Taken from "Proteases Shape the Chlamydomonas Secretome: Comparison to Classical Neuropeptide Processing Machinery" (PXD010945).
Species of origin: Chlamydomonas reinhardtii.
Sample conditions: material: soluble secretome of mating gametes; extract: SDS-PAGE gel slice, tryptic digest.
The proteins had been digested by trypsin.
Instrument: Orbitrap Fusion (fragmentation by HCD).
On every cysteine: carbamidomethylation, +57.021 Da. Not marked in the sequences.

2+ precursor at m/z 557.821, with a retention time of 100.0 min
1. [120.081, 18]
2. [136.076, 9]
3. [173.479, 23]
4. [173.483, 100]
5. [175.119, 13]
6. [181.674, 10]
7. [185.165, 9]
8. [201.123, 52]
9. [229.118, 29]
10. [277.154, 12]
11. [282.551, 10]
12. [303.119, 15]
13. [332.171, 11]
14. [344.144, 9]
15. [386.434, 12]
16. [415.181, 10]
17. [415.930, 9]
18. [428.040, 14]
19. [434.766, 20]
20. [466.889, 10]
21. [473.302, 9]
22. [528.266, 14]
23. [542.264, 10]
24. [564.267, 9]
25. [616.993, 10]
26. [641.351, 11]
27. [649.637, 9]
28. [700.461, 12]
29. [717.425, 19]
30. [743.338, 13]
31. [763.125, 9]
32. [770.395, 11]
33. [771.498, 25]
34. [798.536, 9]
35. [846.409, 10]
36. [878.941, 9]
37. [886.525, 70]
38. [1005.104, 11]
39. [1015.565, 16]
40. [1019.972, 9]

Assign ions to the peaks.
y6 at 700.461, y7 +A at 771.498, y8 +D at 886.525, y9 +E at 1015.565, b2 +VE at 229.118, b3 +D at 344.144, b4 +A at 415.181, b5 +L at 528.266, a2 at 201.123

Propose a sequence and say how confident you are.
VEDALDLLVK
Confidence: 99%

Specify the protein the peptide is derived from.
Protein kinase domain-containing protein (CHLRE_10g431950v5, A0A2K3D9X3), residues 125 to 134.

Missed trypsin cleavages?
None.

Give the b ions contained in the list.
b2, b3, b4 and b5.